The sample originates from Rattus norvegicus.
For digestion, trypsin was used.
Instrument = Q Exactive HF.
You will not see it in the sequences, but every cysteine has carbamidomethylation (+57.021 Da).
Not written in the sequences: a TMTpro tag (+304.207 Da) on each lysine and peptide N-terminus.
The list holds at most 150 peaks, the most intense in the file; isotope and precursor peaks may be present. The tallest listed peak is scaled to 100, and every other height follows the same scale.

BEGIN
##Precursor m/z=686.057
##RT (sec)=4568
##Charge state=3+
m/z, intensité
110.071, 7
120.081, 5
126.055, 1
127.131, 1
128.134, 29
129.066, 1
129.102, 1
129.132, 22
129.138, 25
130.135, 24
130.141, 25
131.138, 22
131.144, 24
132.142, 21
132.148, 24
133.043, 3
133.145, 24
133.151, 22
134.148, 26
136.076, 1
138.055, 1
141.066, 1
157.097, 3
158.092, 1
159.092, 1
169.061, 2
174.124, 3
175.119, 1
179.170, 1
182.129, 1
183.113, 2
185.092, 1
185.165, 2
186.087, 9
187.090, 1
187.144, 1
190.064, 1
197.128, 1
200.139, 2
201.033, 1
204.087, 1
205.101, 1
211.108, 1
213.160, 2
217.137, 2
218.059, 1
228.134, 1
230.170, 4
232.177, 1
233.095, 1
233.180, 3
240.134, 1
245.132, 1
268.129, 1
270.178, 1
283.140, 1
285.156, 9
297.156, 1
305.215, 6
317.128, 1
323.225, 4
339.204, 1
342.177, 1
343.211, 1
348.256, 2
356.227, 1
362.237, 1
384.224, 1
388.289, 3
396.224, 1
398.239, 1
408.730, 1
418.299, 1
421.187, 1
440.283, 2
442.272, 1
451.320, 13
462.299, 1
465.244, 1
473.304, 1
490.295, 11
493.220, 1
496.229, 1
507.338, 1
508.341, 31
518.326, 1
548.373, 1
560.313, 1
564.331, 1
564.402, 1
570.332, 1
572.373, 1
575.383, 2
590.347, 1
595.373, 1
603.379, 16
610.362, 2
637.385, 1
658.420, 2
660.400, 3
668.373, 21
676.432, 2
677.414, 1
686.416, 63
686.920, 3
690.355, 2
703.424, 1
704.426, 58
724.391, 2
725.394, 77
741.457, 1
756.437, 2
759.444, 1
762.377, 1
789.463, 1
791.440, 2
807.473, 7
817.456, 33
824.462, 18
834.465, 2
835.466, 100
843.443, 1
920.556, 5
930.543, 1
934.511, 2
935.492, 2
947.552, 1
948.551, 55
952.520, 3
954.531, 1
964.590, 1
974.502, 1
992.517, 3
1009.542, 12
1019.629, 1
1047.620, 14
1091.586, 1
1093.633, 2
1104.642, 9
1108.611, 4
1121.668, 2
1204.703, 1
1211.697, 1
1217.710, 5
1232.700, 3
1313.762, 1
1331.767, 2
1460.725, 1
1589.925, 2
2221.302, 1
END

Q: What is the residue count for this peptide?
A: Residue count: 14.

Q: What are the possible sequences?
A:
- GQLTMIVGQVGCGK (0.99)

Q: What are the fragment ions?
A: 451.320 [y1], 508.341 [y2], 668.373 [y3], 725.394 [y4], 824.462 [y5], 952.520 [y6], 1009.542 [y7], 1108.611 [y8], 362.237 [b1], 490.295 [b2], 603.379 [b3], 704.426 [b4], 835.466 [b5], 948.551 [b6], 1047.620 [b7], 1104.642 [b8], 1232.700 [b9], 1331.767 [b10], 935.492 [y6-NH3], 992.517 [y7-NH3], 1091.586 [y8-NH3], 817.456 [b5-H2O], 930.543 [b6-H2O], 1313.762 [b10-H2O], 462.299 [a2], 575.383 [a3], 676.432 [a4], 807.473 [a5], 920.556 [a6], 1019.629 [a7], 1204.703 [a9], 129.102 [VG-CO internal], 157.097 [VG internal], 158.092 [GQ-CO internal], 185.165 [IV-CO internal], 186.087 [GQ internal], 190.064 [GC-CO internal], 200.139 [QV-CO internal], 205.101 [TM-CO internal], 213.160 [IV internal], 217.137 [MI-CO internal], 218.059 [GC internal], 228.134 [QV internal], 233.095 [TM internal], 245.132 [MI internal], 285.156 [VGQ internal], 317.128 [VGC internal], 342.177 [GQVG internal], 384.224 [VGQV internal], 398.239 [IVGQ internal], 133.043 [imm C(cam)], 305.215 [cleaved tag], 127.131 [tag reporter], 128.134 [tag reporter], 129.132 [tag reporter], 129.138 [tag reporter], 130.135 [tag reporter], 130.141 [tag reporter], 131.138 [tag reporter], 131.144 [tag reporter], 132.142 [tag reporter], 132.148 [tag reporter], 133.145 [tag reporter], 133.151 [tag reporter], 134.148 [tag reporter], 187.090 [GQ internal isotope]

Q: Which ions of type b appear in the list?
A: b1, b2, b3, b4, b5, b6, b7, b8, b9 and b10.

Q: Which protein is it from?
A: ATP-binding cassette sub-family C member 8 (Abcc8, Q09429), residues 706 to 719 (other genes whose proteins hold it: 2).